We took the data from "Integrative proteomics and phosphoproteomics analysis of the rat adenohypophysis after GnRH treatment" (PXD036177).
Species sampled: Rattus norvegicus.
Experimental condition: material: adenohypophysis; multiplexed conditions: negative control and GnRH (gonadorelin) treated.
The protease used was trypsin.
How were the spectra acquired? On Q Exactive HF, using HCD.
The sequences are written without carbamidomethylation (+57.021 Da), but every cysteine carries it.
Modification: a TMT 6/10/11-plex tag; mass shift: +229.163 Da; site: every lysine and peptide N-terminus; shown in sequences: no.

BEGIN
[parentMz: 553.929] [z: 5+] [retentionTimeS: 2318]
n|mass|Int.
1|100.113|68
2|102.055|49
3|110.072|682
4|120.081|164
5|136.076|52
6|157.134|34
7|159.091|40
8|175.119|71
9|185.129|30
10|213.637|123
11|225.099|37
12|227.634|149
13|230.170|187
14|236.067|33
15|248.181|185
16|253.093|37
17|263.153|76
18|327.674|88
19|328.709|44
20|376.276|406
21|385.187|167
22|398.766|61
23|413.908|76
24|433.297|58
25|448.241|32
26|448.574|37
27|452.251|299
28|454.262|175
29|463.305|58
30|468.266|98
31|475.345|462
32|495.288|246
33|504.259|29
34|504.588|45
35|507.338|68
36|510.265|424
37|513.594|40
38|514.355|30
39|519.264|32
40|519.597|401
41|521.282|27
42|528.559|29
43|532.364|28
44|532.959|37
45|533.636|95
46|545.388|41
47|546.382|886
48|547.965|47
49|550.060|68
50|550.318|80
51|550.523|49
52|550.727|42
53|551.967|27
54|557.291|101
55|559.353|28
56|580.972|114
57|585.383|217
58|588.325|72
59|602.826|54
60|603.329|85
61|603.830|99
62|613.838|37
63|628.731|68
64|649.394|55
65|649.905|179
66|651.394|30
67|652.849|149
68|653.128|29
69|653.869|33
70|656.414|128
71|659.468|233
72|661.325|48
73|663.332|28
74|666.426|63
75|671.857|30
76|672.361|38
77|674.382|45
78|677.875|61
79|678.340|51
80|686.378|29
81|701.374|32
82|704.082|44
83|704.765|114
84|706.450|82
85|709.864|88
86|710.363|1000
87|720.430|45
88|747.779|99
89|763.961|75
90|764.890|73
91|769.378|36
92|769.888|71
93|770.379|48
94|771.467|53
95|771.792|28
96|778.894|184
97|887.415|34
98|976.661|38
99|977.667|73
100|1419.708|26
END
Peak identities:
Imm-H 110.072
b(8)^3+ 452.251
y(9)^2+ 585.383
whole tag 230.170
y(10)^2+ 649.905
b(2) 454.262
b(5)^2+ 385.187
b(2)^2+ 227.634
y(6) 656.414
y(15)^3+ 704.765
y(16)^3+ 747.779
b(4)^2+ 327.674
y(11)^2+ 706.450
b(7)^3+ 413.908
b(3)^2+ 263.153
y(12)^2+ 763.961
y(1) 175.119
y(7)^2+ 507.338
y(13)^3+ 628.731
y(14)^3+ 666.426
b(8)^2+ 677.875
y(17)^3+ 771.467
Imm-E 102.055
parent-NH3^5+ 550.523
y(6)^2+ 328.709
b(13)^3+ 704.082
parent-NH3^5+ M+1 550.727
b(10)^3+ 532.959
b(5) 769.378
internal-GVK 514.355
y(5) 559.353
b(11)^3+ 551.967
Call: SHAEDLKDLEGVKPAVLTR
Conf.: 0.99
PTMs: only the fixed ones
Formula: C114[13C]12H212N29[15N]3O36
Backbone bonds with an ion: 14 of 18
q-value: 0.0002
Order not shown by the fragments: S1-H2, A15-T18